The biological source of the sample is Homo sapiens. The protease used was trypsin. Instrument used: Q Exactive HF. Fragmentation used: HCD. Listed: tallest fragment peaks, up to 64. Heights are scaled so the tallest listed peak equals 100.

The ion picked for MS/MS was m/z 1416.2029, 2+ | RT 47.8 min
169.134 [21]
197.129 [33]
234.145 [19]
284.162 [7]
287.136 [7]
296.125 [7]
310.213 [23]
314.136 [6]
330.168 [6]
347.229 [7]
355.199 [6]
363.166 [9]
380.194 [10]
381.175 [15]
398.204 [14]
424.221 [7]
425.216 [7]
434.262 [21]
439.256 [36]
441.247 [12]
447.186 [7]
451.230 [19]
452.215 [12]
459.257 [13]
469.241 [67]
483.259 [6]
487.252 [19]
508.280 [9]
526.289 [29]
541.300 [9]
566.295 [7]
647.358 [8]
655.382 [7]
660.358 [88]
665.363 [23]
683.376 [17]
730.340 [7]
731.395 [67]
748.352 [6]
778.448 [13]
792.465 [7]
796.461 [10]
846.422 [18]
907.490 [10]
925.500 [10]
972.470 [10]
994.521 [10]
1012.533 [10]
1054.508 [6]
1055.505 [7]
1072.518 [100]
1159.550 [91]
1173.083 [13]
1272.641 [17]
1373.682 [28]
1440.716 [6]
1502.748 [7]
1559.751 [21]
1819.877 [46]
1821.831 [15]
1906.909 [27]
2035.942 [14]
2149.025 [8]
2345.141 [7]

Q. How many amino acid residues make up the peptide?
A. A total of 28 residues.

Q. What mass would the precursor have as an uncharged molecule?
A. Neutral mass: 2830.391 Da; formula: (m/z − 1.00728) × 2.

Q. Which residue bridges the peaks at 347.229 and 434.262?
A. Delta = 87.033; match: serine (S) (residue mass 87.032).

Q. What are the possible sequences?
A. SLGTGAPVIESPYGETISPEDAPESISK (prob. 0.99)

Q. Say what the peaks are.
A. int(PV-CO) = 169.134, int(PV) = 197.129, y_2 = 234.145, int(GTGA) = 287.136, int(ESP-H2O) = 296.125, int(PVI) = 310.213, int(ESP) = 314.136, int(IES) = 330.168, y_3 = 347.229, b_5-H2O = 398.204, y_4 = 434.262, int(PVIE) = 439.256, int(PYGE) = 447.186, a_6 = 459.257, b_6-H2O = 469.241, b_6 = 487.252, int(PVIES) = 526.289, b_7-H2O = 566.295, a_8 = 655.382, y_6 = 660.358, b_8-H2O = 665.363, b_8 = 683.376, y_7 = 731.395, b_9-H2O = 778.448, b_9 = 796.461, y_8 = 846.422, b_10-H2O = 907.490, b_10 = 925.500, b_11-H2O = 994.521, b_11 = 1012.533, y_10-H2O = 1054.508, y_10-H2O M+1 = 1055.505, y_10 = 1072.518, y_11 = 1159.550, y_22(2+) = 1173.083, b_13 = 1272.641, y_13 = 1373.682, b_15-H2O = 1440.716, b_16 = 1559.751, y_17 = 1819.877, y_18 = 1906.909, y_19 = 2035.942, y_20 = 2149.025, y_22 = 2345.141

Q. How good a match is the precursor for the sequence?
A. The expected m/z is 1416.1953, making the error +5.4 ppm.

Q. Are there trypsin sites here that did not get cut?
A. None.

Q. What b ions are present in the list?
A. b6, b8, b9, b10, b11, b13 and b16.